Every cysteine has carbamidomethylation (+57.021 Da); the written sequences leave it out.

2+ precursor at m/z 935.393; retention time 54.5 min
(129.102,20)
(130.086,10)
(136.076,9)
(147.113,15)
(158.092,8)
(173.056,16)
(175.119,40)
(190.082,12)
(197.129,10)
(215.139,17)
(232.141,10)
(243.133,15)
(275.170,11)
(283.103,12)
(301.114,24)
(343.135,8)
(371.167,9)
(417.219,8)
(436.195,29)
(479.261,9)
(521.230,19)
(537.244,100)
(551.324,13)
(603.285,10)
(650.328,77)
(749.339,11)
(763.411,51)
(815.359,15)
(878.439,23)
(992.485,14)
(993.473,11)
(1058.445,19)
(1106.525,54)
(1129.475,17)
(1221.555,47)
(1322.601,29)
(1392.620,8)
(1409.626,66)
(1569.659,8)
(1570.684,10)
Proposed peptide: DGQCSTDNNDIITCTR, 0.99
Chemical formula: C70H116N24O32S2 | Monoisotopic mass: 1868.7629 Da | Share of listed intensity explained: 70% | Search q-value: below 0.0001 | Measured neutral mass: 1868.771 Da
Peak annotations: 537.244 [y4] | 650.328 [y5] | 1409.626 [y12] | 1106.525 [y9] | 763.411 [y6] | 1221.555 [y10] | 175.119 [y1] | 436.195 [y3] | 1322.601 [y11] | 301.114 [b3] | 878.439 [y7] | 215.139 [int. IT] | 173.056 [b2] | 992.485 [y8] | 283.103 [b3-H2O] | 197.129 [int. IT-H2O] | 158.092 [y1-NH3] | 1569.659 [y13]

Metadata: Taxonomy: Schistosoma mansoni. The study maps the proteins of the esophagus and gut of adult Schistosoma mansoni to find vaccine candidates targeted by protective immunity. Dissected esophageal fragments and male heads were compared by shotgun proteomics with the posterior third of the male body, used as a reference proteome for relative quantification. Sample conditions: material: male head; time: adult, 45 days after mouse infection; sex: male. For digestion, trypsin was used.